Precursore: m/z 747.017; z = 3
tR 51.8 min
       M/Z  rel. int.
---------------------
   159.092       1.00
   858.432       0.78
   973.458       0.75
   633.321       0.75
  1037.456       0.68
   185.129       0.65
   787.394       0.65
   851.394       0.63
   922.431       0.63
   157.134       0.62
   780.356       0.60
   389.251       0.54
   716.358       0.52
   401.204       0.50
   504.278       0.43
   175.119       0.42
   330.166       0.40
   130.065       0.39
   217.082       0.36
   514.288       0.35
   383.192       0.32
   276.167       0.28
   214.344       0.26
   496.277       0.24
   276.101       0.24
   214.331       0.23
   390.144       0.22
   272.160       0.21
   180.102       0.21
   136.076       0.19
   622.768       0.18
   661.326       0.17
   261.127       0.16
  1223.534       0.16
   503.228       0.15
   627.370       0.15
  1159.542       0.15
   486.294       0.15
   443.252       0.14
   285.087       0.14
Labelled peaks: 157.13 -> a2, 159.09 -> imm. W, 175.12 -> y1, 185.13 -> b2, 217.08 -> int(SE), 261.13 -> int(LM[Oxidation]), 272.16 -> b3, 276.10 -> int(M[Oxidation]Q), 276.17 -> y2, 330.17 -> int(SEI), 383.19 -> b4-18, 389.25 -> y3, 390.14 -> int(M[Oxidation]QN), 401.20 -> b4, 443.25 -> int(SEIL), 486.29 -> a5, 496.28 -> b5-18, 503.23 -> int(LM[Oxidation]QN), 504.28 -> y4, 514.29 -> b5, 627.37 -> b6, 633.32 -> y5, 716.36 -> y6-64, 780.36 -> y6, 787.39 -> y7-64, 851.39 -> y7, 858.43 -> y8-64, 922.43 -> y8, 973.46 -> y9-64, 1037.46 -> y9, 1159.54 -> y10-64, 1223.53 -> y10
Proposed peptide: LASEILM[Oxidation]QNWDAAM[Oxidation]EDLTR
Est. probability: 99%
Next best: nothing close
Calculated mass: 2238.0297 Da; Explained intensity: 89%; Bond coverage: 15 of 18; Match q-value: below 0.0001; Source protein: Eukaryotic translation initiation factor 3 subunit E (EIF3E, P60228); Precursor neutral mass: 2238.029 Da; Stretches of unproven order: L1-A2, M7-N9

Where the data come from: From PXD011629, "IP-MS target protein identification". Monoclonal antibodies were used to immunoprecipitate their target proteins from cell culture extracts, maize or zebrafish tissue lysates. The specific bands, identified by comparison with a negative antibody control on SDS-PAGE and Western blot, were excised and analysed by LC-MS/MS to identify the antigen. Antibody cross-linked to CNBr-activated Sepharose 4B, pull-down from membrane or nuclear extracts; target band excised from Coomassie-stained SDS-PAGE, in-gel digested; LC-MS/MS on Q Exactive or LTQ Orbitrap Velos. Cleavage enzyme: trypsin. Fragmentation by HCD.